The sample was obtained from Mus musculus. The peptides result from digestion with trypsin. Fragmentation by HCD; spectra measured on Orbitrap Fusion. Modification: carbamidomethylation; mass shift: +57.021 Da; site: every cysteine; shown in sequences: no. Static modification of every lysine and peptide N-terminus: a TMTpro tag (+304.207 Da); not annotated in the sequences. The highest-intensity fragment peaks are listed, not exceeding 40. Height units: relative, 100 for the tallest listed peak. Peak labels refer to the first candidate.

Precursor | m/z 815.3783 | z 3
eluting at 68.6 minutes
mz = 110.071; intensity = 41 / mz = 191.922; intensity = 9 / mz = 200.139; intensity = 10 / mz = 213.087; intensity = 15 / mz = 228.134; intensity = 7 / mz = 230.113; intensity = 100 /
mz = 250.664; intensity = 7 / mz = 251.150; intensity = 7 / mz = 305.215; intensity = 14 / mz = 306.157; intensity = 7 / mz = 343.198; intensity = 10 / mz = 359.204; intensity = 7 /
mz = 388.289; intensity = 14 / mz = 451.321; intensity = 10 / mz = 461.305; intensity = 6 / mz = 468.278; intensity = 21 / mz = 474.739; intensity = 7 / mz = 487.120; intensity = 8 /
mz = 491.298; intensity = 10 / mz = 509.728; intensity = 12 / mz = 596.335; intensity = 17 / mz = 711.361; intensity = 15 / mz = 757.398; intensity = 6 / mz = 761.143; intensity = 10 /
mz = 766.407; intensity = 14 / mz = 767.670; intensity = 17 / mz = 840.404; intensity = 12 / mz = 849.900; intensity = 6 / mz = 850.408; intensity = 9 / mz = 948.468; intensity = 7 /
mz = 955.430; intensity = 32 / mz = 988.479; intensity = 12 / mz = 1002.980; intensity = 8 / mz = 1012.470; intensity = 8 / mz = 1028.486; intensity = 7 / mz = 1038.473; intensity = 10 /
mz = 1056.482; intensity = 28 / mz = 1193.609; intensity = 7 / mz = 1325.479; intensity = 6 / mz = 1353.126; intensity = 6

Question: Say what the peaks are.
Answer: 230.113 is y(2) +PN, 343.198 is y(3) +L, 468.278 is b(1) +Y, 596.335 is b(2) +Q, 711.361 is b(3) +D, 840.404 is b(4) +E, 955.430 is b(5) +D, 1056.482 is b(6) +T, 213.087 is y(2)-NH3, 1193.609 is y(11)-H3PO4, 1038.473 is b(6)-H2O, 849.900 is b(12)-H3PO4 2+, 1028.486 is a(6), 251.150 is HL internal, 306.157 is PAH internal, 110.071 is Imm-H, 305.215 is intact tag, 850.408 is b(12)-H3PO4 2+ isotope

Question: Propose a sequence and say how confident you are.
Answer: YQDEDTPPLEHS[+79.9663]PAHLPN
Confidence in the match: very high, 99%